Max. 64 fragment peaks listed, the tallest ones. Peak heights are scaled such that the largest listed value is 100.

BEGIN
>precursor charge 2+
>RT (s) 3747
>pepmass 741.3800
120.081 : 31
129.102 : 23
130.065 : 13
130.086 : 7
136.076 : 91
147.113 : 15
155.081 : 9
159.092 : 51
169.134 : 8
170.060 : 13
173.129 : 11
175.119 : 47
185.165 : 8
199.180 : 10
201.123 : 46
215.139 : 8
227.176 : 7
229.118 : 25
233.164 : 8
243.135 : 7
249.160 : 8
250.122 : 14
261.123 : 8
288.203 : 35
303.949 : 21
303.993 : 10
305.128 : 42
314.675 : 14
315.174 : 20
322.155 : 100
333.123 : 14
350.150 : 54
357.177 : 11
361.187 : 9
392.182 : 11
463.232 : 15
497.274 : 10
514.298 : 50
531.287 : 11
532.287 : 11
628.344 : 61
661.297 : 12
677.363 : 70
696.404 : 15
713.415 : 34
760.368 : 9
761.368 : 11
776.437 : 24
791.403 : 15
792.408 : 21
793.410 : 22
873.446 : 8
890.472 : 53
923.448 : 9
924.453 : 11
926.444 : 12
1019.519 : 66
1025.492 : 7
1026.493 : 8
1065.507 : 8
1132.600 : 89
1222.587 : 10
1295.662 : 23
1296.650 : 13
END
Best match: WYLENVYPELR (confidence 99%)
Molecular formula: C71H100N16O19; Calculated monoisotopic mass: 1480.7351 Da; Error: +7.0 ppm; Matched intensity: 55%; Cleavages seen: 10 of 10; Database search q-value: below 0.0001; Species: Homo sapiens
Marked peaks:
175.12 y1
288.20 y2
514.30 y4
677.36 y5
776.44 y6
890.47 y7
1019.52 y8
1132.60 y9
1295.66 y10
350.15 b2
463.23 b3
1065.51 b8
497.27 y4-NH3
873.45 y7-NH3
322.16 a2
215.14 LE-CO internal
243.14 LE internal
261.12 YP internal
357.18 LEN internal
136.08 Y immonium
159.09 W immonium

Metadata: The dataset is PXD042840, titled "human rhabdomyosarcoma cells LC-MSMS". Origin (species): Homo sapiens. The sample: strain: RD cell line; EV-A71 strain H; material: cells; medium: DMEM with 2% FBS; treatment: EV-A71 infection + Pien Tze Huang; dose: 20 µg/mL Pien Tze Huang; MOI 0.01; time: 24 h. Proteins were digested with trypsin. Peptides were fragmented with HCD and the spectra were recorded on Q Exactive HF.